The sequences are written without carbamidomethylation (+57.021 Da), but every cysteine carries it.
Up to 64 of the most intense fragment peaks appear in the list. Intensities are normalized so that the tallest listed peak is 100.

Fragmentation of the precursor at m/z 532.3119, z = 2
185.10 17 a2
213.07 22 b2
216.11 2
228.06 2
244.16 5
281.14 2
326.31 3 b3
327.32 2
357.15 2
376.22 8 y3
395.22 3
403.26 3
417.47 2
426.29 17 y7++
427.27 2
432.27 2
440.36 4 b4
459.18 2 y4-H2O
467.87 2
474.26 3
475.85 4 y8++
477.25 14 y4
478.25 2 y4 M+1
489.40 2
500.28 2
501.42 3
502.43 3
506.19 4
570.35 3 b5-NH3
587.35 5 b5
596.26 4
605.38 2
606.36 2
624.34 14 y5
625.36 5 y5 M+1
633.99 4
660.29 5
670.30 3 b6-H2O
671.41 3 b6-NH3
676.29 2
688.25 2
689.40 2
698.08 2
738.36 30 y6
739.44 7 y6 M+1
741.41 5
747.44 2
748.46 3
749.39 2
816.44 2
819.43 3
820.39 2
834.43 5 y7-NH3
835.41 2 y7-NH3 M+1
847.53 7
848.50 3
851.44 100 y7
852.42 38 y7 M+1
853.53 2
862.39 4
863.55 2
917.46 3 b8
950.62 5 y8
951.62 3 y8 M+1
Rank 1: IVLNFTTQK [near certain]
Calculated mass: 1062.6073 Da; Error: +1.8 ppm; Intensity explained: 75%; Bonds covered: 7 of 8; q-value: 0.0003; From protein: Uncharacterized protein (mhp279, Q601C3); Residues: 781-789; Protein's organism: Mesomycoplasma hyopneumoniae; Residues the ladder does not order: T7-Q8

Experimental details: The study's record names Mesomycoplasma hyopneumoniae 232 and Mycoplasma feriruminatoris. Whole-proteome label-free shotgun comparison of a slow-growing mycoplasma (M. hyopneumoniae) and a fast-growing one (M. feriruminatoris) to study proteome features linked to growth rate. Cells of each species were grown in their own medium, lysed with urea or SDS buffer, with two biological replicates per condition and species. Sample details: strain: 232; material: cells; medium: Hayflick medium without glucose with 0.5% sodium pyruvate; time: 48 h growth. enzyme=trypsin. Acquisition details: instrument LTQ Orbitrap Velos, fragmentation CID. Fragment tolerance: 0.5 m/z.